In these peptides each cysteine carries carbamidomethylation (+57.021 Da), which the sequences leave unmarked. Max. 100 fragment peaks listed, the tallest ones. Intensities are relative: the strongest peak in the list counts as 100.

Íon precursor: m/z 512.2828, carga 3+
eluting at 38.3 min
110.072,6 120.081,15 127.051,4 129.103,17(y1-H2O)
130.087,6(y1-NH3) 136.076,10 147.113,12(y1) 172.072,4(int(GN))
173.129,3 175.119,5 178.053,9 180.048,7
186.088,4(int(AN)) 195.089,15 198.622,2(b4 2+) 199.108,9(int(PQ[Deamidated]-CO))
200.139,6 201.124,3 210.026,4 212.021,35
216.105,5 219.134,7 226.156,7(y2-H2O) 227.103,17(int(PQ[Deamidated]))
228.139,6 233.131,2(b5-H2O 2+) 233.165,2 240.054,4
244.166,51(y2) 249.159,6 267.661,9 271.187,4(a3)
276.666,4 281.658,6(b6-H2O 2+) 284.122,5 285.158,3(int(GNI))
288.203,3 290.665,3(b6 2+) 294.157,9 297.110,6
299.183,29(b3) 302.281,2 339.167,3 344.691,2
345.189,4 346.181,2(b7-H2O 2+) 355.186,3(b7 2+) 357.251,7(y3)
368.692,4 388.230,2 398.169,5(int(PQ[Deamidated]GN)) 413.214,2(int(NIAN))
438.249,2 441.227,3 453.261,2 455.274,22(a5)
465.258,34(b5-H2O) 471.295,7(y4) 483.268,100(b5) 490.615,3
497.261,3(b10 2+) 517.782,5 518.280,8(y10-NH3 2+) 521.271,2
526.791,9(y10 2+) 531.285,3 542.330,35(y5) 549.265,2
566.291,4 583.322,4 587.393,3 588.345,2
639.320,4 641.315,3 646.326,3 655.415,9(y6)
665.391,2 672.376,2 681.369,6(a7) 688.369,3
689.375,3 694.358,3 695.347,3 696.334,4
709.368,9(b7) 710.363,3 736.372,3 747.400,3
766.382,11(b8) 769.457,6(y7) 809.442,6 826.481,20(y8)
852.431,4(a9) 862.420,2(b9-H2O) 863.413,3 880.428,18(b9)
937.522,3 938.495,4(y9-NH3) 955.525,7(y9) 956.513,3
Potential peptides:
  RAAPSPQ[Deamidated]GNIANLPK [0.99]
Modifications: deamidation on Q7; Calculated monoisotopic mass: 1533.8263 Da; Precursor mass error: +0.1 ppm; Intensity explained: 63%; Backbone bonds with an ion: 12 of 14; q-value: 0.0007; Protein: Uncharacterized protein (Esi_0012_0107, D8LDI8); Taxon: Ectocarpus siliculosus; Precursor neutral mass: 1533.827 Da

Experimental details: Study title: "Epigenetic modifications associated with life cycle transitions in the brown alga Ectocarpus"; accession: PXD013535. The sample was prepared from Ectocarpus siliculosus. The sample: strain: Ec32; material: histones from isolated nuclei; extract: acid-extracted histones, SDS-PAGE gel band, protease digest. The digesting enzyme was trypsin. Spectra were acquired by HCD fragmentation; the instrument was Q Exactive HF-X.